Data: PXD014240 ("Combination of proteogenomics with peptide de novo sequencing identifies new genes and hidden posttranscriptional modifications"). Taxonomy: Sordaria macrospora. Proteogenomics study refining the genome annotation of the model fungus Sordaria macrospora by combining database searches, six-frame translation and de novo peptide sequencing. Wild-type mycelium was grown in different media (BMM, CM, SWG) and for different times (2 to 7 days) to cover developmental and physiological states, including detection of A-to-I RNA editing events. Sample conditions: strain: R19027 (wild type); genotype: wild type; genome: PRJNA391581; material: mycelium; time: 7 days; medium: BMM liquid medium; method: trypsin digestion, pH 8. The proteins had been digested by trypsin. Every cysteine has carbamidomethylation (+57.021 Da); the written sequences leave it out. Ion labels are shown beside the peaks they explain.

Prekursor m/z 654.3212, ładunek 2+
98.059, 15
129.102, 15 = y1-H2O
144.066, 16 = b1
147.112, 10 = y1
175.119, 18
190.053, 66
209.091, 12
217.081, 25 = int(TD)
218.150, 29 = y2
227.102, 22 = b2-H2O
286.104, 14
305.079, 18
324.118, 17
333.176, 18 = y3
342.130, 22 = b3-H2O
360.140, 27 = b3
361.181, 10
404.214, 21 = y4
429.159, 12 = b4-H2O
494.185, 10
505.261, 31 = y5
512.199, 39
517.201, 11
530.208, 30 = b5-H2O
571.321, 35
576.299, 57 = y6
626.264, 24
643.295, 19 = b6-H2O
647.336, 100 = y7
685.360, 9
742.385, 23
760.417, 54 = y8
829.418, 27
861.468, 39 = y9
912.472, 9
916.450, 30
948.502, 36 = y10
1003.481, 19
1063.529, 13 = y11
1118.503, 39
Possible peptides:
  (ac)-TTDSTLAATADAK [confident]
Modifications: acetylation on the N-terminus; Chemical formula: C53H90N14O24; Mass error: +2.0 ppm; Matched intensity: 57%; Bond coverage: 12 of 12; Protein: Tyrosine--tRNA ligase (SMACR_05150, A0A8S8ZM13); Measured neutral mass: 1306.628 Da